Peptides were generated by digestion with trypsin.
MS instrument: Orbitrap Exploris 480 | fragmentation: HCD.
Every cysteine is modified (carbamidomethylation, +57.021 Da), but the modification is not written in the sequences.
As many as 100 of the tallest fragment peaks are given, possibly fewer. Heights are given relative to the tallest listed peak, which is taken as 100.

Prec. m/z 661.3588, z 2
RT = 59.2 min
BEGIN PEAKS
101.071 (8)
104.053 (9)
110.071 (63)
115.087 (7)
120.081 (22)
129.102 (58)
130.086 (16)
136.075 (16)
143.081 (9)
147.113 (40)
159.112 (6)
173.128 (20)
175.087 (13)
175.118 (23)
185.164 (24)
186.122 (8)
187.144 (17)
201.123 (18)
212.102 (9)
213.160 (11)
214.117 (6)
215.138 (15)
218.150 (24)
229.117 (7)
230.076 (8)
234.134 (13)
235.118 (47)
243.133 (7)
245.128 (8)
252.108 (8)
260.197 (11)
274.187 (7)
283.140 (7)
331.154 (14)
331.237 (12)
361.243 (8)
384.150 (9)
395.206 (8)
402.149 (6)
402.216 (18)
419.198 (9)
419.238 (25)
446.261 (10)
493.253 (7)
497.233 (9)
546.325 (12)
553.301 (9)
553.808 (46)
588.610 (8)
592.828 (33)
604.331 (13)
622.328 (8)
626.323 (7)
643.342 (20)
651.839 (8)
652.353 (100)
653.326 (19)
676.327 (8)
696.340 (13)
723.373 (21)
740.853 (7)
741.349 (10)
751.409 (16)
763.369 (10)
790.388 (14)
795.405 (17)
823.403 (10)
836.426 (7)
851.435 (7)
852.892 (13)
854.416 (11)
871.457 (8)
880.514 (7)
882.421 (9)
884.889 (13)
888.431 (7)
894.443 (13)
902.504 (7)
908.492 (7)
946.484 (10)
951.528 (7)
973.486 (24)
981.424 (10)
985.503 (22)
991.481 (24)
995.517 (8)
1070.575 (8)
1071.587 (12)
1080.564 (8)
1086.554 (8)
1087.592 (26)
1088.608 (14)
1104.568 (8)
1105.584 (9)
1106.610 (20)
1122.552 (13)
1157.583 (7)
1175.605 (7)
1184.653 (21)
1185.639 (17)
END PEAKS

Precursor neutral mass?
M = (m/z − 1.00728) × 2 = 1320.703 Da.

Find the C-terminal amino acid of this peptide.
Residue: lysine (K).

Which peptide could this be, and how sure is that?
HPNAETLIDIAK [0.99]

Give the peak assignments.
652.353	p-18^2+
110.071	immonium H
129.102	y1-18
235.118	b2
147.113	y1
592.828	y11^2+
1087.592	y10
991.481	b9
218.150	y2
1184.653	y11
201.123	y2-17
130.086	y1-17
331.154	b3-18
331.237	y3
763.369	b7
446.261	y4
1086.554	b10-18
1104.568	b10
1070.575	y10-17
1175.605	b11
1157.583	b11-18
283.140	internal PNA

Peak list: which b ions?
b2, b7, b9, b10 and b11.

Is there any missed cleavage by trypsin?
None.